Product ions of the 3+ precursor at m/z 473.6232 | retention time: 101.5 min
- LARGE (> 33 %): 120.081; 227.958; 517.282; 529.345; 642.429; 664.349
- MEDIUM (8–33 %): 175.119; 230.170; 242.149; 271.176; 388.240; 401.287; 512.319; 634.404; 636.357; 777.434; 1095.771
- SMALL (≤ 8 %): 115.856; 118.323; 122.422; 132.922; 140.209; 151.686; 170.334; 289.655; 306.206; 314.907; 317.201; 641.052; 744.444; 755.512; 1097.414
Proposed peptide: [TMT6plex]-SAEFLLQLLR, probability 99%
Chemical formula: C63[13C]4H112N15[15N]O17; Calculated monoisotopic mass: 1417.8496 Da; Error: -1.3 ppm; Explained intensity: 76%; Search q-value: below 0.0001; Residues the ladder does not order: none
What each peak is:
y1+	175.119
y3+	401.287
y4+	529.345
y5+	642.429
y6+	755.512
b1+	317.201
b2+	388.240
b3+	517.282
b4+	664.349
b5+	777.434
y2-NH3+	271.176
y4-NH3+	512.319
a4+	636.357
int LQ	242.149
immonium F	120.081
tag ion	230.170

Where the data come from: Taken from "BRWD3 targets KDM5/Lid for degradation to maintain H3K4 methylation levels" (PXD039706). organism=Drosophila melanogaster. Experimental condition: material: embryos; time: 18-24 h after egg laying; extract: anti-HA immunoprecipitation; mixed conditions: BRWD3-HA IP and Oregon-R control IP, 3 replicates each. Proteolysis was carried out with trypsin. Spectra were acquired by HCD fragmentation; the instrument was Orbitrap Fusion.